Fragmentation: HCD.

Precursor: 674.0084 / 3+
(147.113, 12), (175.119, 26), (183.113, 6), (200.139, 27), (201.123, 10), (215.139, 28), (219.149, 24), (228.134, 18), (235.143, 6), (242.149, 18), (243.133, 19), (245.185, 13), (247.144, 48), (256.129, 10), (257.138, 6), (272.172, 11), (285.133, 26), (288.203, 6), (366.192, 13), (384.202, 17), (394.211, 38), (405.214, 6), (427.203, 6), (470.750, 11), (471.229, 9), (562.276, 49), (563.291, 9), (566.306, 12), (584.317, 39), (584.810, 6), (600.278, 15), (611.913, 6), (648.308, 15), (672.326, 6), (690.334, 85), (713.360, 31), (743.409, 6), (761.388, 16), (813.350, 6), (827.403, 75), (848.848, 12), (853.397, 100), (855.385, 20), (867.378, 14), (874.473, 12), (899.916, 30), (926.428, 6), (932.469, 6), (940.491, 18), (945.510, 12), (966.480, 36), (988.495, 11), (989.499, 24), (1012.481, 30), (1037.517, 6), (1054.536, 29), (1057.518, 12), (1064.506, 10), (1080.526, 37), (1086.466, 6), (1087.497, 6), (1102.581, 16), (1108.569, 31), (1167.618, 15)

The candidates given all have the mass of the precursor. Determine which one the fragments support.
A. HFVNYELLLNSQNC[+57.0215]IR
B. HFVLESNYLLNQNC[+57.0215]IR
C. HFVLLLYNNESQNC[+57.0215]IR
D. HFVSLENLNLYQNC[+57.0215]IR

Answer D: HFVSLENLNLYQNC[+57.0215]IR.

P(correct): 99%
Interpreted peaks:
175.119  y1
288.203  y2
562.276  y4
690.334  y5
853.397  y6
427.203  y6++
966.480  y7
1080.526  y8
285.133  b2
384.202  b3
471.229  b4
584.317  b5
713.360  b6
827.403  b7
940.491  b8
470.750  b8++
1054.536  b9
1167.618  b10
366.192  b3-H2O
566.306  b5-H2O
257.138  a2
183.113  internal SL-H2O
200.139  internal NL-CO
201.123  internal SL
215.139  internal LE-CO
219.149  internal FV-CO
228.134  internal NL
243.133  internal LE
247.144  internal FV
405.214  internal LYQ